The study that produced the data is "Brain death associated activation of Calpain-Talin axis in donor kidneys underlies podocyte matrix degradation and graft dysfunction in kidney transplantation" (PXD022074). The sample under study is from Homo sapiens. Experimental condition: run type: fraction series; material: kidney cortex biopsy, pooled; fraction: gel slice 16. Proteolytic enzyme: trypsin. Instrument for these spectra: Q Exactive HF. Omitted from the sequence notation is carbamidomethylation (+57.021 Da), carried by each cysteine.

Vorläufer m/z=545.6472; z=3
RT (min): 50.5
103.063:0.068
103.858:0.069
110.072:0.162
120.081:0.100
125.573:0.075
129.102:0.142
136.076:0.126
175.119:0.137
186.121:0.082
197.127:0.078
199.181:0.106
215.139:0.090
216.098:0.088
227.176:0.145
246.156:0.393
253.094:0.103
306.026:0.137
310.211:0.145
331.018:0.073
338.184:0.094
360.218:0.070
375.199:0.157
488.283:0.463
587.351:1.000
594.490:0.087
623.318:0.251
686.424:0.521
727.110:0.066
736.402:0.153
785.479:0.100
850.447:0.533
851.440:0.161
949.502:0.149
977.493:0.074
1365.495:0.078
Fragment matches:
175.119 → y1
246.156 → y2
375.199 → y3
488.283 → y4
587.351 → y5
686.424 → y6
785.479 → y7
227.176 → b2
623.318 → b6
736.402 → b7
850.447 → b8
949.502 → b9
199.181 → a2
253.094 → internal-HD
110.072 → Imm-H
Putative peptide: LLHDSGLNVVVLEAR [99%]
Formula: C72H123N21O22; Calculated mass: 1633.9152 Da; Share of listed intensity explained: 70%; Backbone bonds with an ion: 10 of 14; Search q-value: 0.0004; Organism: Homo sapiens; Measured neutral mass: 1633.920 Da